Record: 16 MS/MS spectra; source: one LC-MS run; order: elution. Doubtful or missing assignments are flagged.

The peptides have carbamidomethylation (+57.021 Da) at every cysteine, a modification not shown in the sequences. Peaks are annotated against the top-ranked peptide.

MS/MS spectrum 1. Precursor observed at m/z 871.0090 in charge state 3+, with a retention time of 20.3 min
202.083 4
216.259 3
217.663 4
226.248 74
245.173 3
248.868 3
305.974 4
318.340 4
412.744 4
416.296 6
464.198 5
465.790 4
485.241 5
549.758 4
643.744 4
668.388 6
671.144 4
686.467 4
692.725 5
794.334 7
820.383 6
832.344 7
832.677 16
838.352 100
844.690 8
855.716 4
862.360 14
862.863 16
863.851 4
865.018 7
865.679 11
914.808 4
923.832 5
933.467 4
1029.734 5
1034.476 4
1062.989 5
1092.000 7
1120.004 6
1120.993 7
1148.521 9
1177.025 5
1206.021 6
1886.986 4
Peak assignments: none
Best candidate: no confident match

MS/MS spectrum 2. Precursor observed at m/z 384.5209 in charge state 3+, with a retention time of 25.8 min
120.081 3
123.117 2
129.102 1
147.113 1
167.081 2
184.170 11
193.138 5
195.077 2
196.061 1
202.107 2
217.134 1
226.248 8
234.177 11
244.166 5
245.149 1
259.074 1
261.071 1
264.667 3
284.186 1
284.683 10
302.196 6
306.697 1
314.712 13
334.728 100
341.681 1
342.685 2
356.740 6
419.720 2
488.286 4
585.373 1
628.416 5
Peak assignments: none
Best candidate: none found

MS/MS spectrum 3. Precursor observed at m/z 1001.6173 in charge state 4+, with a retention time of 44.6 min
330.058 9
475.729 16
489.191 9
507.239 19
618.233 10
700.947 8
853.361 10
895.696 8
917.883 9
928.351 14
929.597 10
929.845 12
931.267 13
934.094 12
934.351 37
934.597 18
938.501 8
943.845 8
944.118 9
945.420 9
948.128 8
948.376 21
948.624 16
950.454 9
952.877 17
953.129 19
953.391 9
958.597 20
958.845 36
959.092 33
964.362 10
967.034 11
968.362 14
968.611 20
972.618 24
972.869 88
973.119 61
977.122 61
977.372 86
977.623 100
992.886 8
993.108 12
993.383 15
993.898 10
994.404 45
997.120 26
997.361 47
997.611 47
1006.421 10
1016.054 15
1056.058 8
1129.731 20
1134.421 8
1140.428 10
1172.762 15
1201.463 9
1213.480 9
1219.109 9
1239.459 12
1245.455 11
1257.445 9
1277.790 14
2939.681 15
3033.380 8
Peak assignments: none
Best candidate: not identified

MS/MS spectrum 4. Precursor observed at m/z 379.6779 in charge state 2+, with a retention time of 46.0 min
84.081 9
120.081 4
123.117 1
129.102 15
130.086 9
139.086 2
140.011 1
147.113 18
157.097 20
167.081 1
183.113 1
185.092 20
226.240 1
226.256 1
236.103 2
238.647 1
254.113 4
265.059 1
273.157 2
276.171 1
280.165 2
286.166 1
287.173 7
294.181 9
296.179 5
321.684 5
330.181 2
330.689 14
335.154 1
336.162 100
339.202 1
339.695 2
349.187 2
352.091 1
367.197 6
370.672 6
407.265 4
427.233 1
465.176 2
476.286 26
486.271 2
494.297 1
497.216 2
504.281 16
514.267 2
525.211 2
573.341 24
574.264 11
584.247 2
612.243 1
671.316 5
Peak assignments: none
Best candidate: none found

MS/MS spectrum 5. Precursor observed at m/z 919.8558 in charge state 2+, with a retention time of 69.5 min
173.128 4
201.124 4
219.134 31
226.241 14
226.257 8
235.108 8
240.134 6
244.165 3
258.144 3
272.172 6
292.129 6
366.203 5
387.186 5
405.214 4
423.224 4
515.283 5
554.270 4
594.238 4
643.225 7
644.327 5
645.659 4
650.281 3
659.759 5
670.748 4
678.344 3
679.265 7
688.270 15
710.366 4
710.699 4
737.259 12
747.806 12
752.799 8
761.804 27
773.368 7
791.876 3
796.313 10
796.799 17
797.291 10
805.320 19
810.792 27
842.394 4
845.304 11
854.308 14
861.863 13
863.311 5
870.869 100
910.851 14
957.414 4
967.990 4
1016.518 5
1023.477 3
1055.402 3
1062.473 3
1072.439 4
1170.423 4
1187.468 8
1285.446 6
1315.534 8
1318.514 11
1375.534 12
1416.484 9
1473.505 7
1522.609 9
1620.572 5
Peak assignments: none
Best candidate: none found

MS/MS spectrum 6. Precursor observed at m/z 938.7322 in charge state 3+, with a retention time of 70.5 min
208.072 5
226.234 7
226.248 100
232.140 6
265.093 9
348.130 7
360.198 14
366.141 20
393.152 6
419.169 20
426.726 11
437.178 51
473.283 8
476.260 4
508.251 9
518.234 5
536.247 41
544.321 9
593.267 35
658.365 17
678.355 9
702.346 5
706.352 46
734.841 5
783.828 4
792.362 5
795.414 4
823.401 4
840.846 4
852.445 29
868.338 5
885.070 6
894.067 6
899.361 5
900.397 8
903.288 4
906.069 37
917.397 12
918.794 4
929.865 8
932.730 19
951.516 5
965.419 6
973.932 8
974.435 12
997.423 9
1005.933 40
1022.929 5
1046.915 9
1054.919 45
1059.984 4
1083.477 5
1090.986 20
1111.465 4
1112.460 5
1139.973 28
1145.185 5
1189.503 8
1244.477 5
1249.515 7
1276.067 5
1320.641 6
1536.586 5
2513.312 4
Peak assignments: none
Best candidate: unknown

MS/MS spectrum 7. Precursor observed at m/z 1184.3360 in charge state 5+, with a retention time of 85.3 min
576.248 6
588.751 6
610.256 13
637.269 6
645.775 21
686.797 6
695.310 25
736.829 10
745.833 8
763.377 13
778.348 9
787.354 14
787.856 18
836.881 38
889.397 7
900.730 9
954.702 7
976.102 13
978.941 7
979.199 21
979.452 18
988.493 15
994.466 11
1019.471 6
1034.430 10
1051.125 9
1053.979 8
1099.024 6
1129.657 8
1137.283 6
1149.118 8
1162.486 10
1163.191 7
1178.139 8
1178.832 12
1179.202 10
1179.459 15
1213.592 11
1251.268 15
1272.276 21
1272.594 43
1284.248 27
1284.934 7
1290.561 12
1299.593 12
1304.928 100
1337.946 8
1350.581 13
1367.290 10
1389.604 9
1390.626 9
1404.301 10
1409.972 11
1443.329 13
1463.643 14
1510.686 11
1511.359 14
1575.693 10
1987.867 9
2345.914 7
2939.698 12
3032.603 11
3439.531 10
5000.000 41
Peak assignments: none
Best candidate: unassigned

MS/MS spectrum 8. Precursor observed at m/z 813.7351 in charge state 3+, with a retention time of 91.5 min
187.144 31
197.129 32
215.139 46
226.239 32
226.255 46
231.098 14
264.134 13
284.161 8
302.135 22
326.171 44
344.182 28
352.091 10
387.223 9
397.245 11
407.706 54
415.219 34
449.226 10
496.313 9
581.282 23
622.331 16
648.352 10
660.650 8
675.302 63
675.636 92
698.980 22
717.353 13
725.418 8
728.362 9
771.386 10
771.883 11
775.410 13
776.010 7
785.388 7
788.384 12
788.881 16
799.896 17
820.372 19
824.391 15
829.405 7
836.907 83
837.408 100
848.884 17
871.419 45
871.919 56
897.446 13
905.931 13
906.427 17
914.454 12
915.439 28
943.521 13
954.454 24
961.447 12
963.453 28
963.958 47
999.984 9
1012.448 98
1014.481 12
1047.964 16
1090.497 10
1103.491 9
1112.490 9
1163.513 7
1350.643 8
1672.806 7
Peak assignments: 717.353 = y(7), 407.706 = y(8)++ +P, 820.372 = y(15)++, 848.884 = y(16)++ +G, 215.139 = b(2) +IT, 897.446 = y(9)-H2O, 449.226 = y(9)-H2O++, 771.386 = y(15)-H3PO4++, 799.896 = y(16)-H3PO4++, 914.454 = y(19)-H3PO4++, 197.129 = b(2)-H2O, 397.245 = b(4)-H2O, 496.313 = b(5)-H2O, 725.418 = b(8)-H2O, 187.144 = a(2), 771.883 = y(15)-H3PO4++ 13C
Best candidate: ITVTVASAGPPSYS(ph)LTPPGNSSQK
Confidence: 0.35
Close rivals: ITVTVASAGPPSYSLT(ph)PPGNSSQK (prob. 0.30); ITVTVASAGPPS(ph)YSLTPPGNSSQK (prob. 0.20)
The peaks do not settle the modification site.

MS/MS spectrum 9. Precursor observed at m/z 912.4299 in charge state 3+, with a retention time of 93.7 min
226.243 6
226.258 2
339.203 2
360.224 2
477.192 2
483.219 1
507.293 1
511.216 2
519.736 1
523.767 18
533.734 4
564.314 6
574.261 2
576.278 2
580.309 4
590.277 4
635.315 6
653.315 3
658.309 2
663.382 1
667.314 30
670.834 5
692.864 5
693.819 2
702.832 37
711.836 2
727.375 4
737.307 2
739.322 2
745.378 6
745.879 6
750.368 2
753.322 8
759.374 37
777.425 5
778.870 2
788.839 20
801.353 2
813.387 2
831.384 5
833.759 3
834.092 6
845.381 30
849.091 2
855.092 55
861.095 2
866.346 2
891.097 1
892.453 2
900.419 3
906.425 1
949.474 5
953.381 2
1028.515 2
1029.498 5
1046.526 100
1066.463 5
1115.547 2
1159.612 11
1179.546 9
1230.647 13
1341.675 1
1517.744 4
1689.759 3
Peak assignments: none
Best candidate: none found

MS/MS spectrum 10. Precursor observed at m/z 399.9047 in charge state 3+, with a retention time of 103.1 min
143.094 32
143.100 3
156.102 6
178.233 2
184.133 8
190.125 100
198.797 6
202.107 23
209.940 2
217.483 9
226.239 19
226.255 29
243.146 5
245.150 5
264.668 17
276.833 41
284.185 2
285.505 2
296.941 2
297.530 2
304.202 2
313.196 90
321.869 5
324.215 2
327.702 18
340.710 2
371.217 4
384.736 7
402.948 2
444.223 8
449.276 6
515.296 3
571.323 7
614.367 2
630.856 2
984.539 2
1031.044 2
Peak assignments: none
Best candidate: unassigned

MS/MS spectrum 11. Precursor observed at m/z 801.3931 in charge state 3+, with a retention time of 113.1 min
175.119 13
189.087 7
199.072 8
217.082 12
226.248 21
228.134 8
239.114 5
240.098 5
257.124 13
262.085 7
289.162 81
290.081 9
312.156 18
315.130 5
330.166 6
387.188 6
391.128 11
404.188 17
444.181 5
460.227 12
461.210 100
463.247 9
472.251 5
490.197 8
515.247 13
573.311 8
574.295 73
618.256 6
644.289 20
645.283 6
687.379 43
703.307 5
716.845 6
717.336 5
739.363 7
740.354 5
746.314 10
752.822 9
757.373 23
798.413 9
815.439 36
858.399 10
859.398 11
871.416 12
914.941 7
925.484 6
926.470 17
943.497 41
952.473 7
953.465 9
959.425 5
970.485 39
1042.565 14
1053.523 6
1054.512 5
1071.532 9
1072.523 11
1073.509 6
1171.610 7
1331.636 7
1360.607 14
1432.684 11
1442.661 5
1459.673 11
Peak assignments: 175.119 = y(1) +R, 289.162 = y(2) +N, 460.227 = y(4) +GN, 573.311 = y(5) +L, 217.082 = b(2) +DT, 330.166 = b(3) +L, 387.188 = b(4) +G, 515.247 = b(5) +Q, 644.289 = b(6) +E, 757.373 = b(7) +I, 871.416 = b(8) +N, 970.485 = b(9) +V, 1071.532 = b(10) +T, 1360.607 = b(12) +CE, 1459.673 = b(13) +V, 925.484 = y(8)-NH3, 463.247 = y(8)-NH3++, 199.072 = b(2)-H2O, 312.156 = b(3)-H2O, 739.363 = b(7)-H2O, 952.473 = b(9)-H2O, 953.465 = b(9)-NH3, 1053.523 = b(10)-H2O, 1054.512 = b(10)-NH3, 1442.661 = b(13)-NH3, 189.087 = a(2), 315.130 = int(GQE), 391.128 = int(TCE), 490.197 = int(VTCE)
Best candidate: DTLGQEINVTCEVQQLLGNNR as its M+1 isotope
Confidence: 0.90
Theoretical neutral mass: 2400.1703 Da

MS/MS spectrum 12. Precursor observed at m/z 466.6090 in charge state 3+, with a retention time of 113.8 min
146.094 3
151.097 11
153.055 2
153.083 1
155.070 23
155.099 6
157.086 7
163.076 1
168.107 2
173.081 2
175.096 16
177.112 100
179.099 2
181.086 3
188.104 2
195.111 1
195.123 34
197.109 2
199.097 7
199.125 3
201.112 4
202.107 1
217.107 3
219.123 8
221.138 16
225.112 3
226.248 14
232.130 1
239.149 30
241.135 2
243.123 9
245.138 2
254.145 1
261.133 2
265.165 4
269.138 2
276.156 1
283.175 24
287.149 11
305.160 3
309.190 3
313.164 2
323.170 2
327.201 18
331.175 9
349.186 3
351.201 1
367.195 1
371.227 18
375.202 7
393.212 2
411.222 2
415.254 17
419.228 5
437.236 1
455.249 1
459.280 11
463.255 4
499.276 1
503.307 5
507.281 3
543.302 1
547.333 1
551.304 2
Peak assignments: none
Best candidate: unidentified

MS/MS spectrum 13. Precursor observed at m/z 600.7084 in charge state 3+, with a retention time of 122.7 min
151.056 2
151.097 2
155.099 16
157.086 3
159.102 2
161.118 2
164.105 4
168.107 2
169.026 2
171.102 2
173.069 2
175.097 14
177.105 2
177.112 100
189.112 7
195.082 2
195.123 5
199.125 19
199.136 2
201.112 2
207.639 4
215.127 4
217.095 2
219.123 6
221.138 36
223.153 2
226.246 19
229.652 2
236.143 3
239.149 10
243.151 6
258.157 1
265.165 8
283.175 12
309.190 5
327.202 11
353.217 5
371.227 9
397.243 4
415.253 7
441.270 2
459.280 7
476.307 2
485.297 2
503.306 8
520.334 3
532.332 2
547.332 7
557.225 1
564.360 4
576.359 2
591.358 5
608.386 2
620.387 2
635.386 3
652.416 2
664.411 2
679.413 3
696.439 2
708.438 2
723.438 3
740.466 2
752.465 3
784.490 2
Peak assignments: none
Best candidate: none found

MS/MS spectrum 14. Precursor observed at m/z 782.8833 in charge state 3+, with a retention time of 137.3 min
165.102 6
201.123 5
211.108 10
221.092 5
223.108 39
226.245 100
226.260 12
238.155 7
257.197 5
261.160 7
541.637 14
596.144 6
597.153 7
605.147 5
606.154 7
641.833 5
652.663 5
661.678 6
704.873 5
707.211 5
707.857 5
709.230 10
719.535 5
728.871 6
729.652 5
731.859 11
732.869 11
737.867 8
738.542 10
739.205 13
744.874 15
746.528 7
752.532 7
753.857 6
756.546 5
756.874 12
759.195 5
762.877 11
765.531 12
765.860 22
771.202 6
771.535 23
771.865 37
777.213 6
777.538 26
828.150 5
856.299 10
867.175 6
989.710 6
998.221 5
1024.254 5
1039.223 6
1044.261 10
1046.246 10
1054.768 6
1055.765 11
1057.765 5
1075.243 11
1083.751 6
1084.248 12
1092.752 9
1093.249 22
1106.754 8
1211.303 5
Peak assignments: none
Best candidate: unknown

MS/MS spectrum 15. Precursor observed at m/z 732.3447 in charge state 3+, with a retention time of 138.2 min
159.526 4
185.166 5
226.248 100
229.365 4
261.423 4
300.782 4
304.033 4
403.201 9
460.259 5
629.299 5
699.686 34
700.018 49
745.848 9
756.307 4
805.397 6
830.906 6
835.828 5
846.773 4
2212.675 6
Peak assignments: none
Best candidate: unknown

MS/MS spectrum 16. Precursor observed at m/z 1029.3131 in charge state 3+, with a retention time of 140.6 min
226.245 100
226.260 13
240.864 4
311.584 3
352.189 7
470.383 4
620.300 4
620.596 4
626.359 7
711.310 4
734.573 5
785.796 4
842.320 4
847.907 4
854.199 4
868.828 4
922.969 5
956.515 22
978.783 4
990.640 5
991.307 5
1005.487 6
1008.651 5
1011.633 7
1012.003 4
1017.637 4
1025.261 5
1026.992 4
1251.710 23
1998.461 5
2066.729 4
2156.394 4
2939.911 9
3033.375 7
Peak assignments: none
Best candidate: no peptide assigned

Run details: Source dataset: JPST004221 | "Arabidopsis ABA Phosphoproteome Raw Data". This one is from Arabidopsis thaliana. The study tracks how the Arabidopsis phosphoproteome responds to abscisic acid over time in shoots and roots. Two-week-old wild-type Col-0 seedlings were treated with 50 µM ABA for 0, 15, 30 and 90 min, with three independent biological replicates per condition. Sample details: strain: Col-0; genotype: wild type; material: root; treatment: abscisic acid (ABA); dose: 50 µM; time: 0 min; extract: phosphopeptide enrichment (HAMMOC). Protease for the digest: trypsin. Setup: Q Exactive, HCD.